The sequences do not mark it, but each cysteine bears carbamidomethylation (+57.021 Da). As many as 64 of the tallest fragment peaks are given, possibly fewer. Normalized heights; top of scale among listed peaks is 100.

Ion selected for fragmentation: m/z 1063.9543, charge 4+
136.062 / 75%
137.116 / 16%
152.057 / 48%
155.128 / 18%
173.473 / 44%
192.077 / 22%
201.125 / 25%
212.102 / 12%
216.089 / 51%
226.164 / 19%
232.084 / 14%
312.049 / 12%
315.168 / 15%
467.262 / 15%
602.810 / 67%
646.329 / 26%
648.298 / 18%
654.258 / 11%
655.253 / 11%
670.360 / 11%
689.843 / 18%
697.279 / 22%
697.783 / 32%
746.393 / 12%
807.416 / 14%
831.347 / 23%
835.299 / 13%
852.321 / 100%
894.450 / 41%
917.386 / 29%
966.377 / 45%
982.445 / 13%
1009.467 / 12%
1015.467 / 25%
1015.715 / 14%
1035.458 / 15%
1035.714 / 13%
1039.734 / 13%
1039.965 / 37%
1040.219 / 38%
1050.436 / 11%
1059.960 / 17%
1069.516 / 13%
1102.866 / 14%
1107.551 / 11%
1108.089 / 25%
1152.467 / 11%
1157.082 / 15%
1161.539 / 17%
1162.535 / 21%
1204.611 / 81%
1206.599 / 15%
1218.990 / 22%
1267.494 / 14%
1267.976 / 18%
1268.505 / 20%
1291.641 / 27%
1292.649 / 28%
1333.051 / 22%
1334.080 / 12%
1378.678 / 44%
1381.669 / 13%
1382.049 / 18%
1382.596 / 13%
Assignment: unknown

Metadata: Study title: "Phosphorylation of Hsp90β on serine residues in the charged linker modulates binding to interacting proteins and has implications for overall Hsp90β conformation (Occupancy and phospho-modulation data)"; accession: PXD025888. The sample was sourced from Homo sapiens. Data acquired on Orbitrap Fusion.